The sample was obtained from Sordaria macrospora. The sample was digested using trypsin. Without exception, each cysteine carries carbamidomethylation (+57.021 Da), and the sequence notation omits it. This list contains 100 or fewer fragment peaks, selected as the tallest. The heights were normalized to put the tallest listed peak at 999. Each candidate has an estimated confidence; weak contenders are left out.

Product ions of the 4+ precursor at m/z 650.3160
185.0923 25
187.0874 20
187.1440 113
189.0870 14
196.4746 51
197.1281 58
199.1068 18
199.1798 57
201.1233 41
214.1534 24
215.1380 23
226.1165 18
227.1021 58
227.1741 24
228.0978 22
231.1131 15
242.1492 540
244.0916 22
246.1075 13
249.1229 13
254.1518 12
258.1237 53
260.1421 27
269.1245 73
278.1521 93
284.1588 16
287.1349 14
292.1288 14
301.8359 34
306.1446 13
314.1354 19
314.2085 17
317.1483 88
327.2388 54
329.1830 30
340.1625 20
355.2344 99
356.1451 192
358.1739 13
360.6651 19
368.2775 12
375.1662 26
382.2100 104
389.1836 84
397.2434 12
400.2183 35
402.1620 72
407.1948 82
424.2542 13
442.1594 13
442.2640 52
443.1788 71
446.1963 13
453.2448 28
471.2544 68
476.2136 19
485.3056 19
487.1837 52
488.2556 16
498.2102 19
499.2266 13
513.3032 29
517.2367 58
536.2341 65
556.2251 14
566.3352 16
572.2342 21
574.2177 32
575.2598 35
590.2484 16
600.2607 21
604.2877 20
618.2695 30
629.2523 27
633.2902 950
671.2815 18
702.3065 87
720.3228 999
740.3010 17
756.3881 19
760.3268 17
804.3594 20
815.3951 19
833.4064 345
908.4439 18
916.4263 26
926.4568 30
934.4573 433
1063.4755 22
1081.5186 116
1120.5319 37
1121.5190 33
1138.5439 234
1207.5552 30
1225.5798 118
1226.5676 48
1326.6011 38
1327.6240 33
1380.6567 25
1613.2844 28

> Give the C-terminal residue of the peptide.
Lysine, i.e. K.

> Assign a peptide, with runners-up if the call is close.
GAIISAAGDSTWAATSGFTLSPEEMK
Certainty: very high
Competing matches: none

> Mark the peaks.
185.0923 -> int SP | 187.1440 -> int TL-CO | 189.0870 -> int ST | 197.1281 -> int TL-H2O | 199.1068 -> int PE-CO | 199.1798 -> int II-CO | 201.1233 -> int IS | 214.1534 -> a3 | 215.1380 -> int TL | 227.1021 -> int PE | 227.1741 -> int II | 228.0978 -> int TSG-H2O | 231.1131 -> int FT-H2O | 242.1492 -> b3 | 244.0916 -> int AGD | 246.1075 -> int TSG | 249.1229 -> int FT | 258.1237 -> int WA | 260.1421 -> y2-H2O | 278.1521 -> y2 | 287.1349 -> int SAAG | 292.1288 -> int SGF | 306.1446 -> int GFT | 314.1354 -> int SPE | 314.2085 -> int IIS | 317.1483 -> y5 2+ | 327.2388 -> a4 | 355.2344 -> b4 | 356.1451 -> int PEE | 360.6651 -> y6 2+ | 375.1662 -> int STW | 389.1836 -> y3-H2O | 407.1948 -> y3 | 424.2542 -> b5-H2O | 442.2640 -> b5 | 443.1788 -> int SPEE | 485.3056 -> a6 | 487.1837 -> int PEEM | 513.3032 -> b6 | 536.2341 -> y4 | 566.3352 -> b7-H2O | 604.2877 -> y11-H2O 2+ | 633.2902 -> y5 | 702.3065 -> y6-H2O | 720.3228 -> y6 | 756.3881 -> b9 | 815.3951 -> y7-H2O | 833.4064 -> y7 | 926.4568 -> b11-H2O | 934.4573 -> y8 | 1081.5186 -> y9 | 1120.5319 -> y10-H2O | 1121.5190 -> y10-NH3 | 1138.5439 -> y10 | 1207.5552 -> y11-H2O | 1225.5798 -> y11

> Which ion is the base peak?
m/z 720.3228 is labelled y6, which refers to the last 6 residues (SPEEMK), charge 1+.